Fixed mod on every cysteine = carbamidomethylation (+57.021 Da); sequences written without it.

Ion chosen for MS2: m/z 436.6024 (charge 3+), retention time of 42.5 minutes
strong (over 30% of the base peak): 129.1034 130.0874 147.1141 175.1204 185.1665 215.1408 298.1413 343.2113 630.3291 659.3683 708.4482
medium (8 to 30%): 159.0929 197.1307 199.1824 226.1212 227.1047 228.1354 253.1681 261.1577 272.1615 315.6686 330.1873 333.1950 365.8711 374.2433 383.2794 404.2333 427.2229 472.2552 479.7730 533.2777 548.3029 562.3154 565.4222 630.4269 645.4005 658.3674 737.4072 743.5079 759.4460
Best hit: LRLPLDKEPAR, probability 0.99
Elemental formula: C58H102N18O16
Calculated monoisotopic mass: 1306.7721 Da
Share of listed intensity explained: 17%
Organism: Homo sapiens
Neutral mass: 1306.785 Da
Matched peaks: 175.1204 [y(1)], 343.2113 [y(3)], 472.2552 [y(4)], 383.2794 [b(3)], 708.4482 [b(6)], 253.1681 [b(2)-NH3]

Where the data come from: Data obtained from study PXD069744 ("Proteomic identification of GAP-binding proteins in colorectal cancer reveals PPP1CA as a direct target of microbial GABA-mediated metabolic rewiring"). Sample origin: Homo sapiens. Conditions of this sample: strain: RKO; material: cell lysate; health: colorectal cancer; treatment: glyceraldehyde 3-phosphate. The proteins underwent trypsin digestion. Tandem mass spectra were obtained on Orbitrap Fusion Lumos by means of HCD fragmentation.